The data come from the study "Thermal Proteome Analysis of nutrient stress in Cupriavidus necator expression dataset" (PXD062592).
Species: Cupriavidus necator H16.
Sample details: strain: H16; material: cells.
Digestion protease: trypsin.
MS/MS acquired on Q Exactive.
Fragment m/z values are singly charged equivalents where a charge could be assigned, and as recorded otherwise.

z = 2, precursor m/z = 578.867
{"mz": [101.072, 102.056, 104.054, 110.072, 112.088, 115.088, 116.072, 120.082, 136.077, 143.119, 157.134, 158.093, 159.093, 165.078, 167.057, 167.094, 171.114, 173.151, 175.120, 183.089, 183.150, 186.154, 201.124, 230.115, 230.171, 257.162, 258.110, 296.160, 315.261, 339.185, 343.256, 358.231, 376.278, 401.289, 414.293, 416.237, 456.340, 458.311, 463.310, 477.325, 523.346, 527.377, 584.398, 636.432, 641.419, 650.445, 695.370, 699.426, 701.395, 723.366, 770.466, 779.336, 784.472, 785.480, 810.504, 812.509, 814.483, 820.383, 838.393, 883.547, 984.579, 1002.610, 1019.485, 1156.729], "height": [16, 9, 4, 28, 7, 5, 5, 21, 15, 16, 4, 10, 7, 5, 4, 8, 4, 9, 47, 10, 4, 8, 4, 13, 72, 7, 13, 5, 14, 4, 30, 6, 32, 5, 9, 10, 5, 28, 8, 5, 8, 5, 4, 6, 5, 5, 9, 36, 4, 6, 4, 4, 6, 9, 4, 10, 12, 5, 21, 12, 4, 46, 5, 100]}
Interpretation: (+229.16)-ILQDLAVR
Est. probability: 99%
Next best: nothing close
Mods: a TMT 6/10/11-plex tag on the N-terminus; Elemental formula: C49[13C]4H94N13[15N]O14; Matched intensity: 49%; Bonds covered: 7 of 7; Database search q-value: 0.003; Residues the ladder does not order: none
Ion assignments:
101.07 immonium Q
112.09 immonium R-17
158.09 y1-17
175.12 y1
230.17 intact tag
257.16 y2-17
315.26 a1
343.26 b1
456.34 b2
458.31 y4
584.40 b3
699.43 b4
701.40 y6
812.51 b5
814.48 y7
883.55 b6
1156.73 precursor